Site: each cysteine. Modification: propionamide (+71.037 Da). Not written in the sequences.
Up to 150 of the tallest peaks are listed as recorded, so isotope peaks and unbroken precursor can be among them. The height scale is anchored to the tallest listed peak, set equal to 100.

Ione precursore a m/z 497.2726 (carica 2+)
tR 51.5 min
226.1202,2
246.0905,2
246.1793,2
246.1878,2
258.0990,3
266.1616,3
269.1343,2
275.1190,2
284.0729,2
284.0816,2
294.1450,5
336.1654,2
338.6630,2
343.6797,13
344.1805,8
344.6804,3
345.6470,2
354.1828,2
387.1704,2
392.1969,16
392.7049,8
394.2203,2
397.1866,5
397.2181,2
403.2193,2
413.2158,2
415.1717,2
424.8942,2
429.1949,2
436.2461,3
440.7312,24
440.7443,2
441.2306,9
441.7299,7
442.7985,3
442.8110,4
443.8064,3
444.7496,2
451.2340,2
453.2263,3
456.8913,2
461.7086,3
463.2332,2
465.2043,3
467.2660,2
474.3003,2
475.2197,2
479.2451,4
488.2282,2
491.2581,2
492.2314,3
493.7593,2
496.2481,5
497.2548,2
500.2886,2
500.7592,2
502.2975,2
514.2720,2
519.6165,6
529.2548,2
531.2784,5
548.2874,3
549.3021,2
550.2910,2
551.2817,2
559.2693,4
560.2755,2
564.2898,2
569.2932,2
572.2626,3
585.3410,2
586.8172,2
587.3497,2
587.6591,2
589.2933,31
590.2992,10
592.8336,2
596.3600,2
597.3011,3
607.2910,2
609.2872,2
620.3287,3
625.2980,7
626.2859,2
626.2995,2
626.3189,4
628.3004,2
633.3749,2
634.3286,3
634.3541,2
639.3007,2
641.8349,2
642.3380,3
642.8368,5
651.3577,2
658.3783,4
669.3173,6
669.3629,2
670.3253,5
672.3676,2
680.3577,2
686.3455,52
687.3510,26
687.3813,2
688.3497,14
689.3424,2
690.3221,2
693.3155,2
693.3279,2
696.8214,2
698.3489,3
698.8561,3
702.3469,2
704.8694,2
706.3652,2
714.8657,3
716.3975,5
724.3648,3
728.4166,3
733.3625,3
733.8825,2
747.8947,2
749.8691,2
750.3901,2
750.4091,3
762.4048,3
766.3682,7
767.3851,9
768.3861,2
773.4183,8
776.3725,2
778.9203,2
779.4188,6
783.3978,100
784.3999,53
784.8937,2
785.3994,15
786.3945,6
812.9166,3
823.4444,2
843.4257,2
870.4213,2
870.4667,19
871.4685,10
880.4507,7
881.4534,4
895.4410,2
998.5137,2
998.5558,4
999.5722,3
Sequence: LPPPPMWR (confident, 98%)
Modifications: none; Molecular formula: C48H72N12O9S; Theoretical neutral mass: 992.5266 Da; Bonds covered: 5 of 7; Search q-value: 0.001; Protein: RNA-binding protein with serine-rich domain 1 (RNPS1, Q15287); Protein positions: 257-264; Species: Homo sapiens; Neutral mass: 992.531 Da; Specificity: one end was not made by the enzyme; Residues the ladder does not order: M6-R8
Fragment annotation:
492.23	y3
589.29	y4
686.35	y5
343.68	y5++
783.40	y6
392.20	y6++
880.45	y7
440.73	y7++
502.30	b5
475.22	y3-NH3
572.26	y4-NH3
669.32	y5-NH3
766.37	y6-NH3
609.29	internal PPPMW
344.18	y5++ isotope
344.68	y5++ 2nd isotope
441.23	y7++ isotope
441.73	y7++ 2nd isotope
590.30	y4 isotope
670.33	y5-NH3 isotope
687.35	y5 isotope
688.35	y5 2nd isotope
784.40	y6 isotope
785.40	y6 2nd isotope
881.45	y7 isotope

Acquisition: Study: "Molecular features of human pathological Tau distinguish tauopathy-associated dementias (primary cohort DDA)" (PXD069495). Species sampled: Homo sapiens. Sample details: material: cerebral cortex; clinical group: Alzheimer disease; extract: sarkosyl-insoluble fraction. Digestion of the proteins employed trypsin. Instrument: timsTOF Pro.